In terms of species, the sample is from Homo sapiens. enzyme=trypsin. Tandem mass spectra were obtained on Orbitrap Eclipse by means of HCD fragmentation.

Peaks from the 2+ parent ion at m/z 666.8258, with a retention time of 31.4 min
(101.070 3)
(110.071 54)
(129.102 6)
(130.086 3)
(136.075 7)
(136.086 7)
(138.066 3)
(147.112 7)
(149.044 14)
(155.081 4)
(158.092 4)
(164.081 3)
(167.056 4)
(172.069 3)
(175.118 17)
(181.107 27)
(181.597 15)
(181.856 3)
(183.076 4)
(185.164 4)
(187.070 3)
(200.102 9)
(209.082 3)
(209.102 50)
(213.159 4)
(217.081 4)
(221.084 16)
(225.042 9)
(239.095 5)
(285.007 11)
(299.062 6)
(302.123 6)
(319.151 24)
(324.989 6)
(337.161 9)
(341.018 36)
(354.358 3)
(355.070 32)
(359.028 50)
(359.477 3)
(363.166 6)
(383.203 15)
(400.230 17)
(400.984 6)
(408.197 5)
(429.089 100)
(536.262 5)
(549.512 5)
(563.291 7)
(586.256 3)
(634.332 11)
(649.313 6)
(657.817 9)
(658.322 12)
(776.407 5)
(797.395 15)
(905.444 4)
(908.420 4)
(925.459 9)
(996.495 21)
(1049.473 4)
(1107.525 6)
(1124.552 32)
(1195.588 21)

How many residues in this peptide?
Peptide length = 12 residues.

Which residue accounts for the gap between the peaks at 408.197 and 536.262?
The distance between the peaks is 128.065, which fits the residue mass of glutamine (Q), 128.059.

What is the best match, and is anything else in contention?
HAQAQYAYPGAR
Confidence in the match: 0.99
Next best: none

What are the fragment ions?
* 110.07 = imm(H)
* 209.10 = b2
* 1124.55 = y10
* 181.11 = a2
* 319.15 = b3-H2O
* 996.50 = y9
* 1195.59 = y11
* 400.23 = y4
* 175.12 = y1
* 383.20 = y4-NH3
* 797.40 = y7
* 658.32 = precursor-NH3 2+
* 634.33 = y6
* 657.82 = precursor-H2O 2+
* 337.16 = b3
* 925.46 = y8
* 200.10 = AQ internal
* 136.08 = imm(Y)
* 563.29 = y5
* 363.17 = AQY internal
* 1107.53 = y10-NH3
* 408.20 = b4
* 536.26 = b5
* 155.08 = PG internal
* 158.09 = y1-NH3
* 908.42 = y8-NH3
* 101.07 = imm(Q)

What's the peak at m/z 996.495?
The ion y9 gives the peak at m/z 996.495; it corresponds to the last 9 residues (AQYAYPGAR), charge 1+.

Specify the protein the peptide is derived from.
Nidogen-2 (NID2, Q14112), residues 946 to 957.

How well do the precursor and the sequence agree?
The calculated m/z comes out at 666.8258, for an error of 0.0 ppm.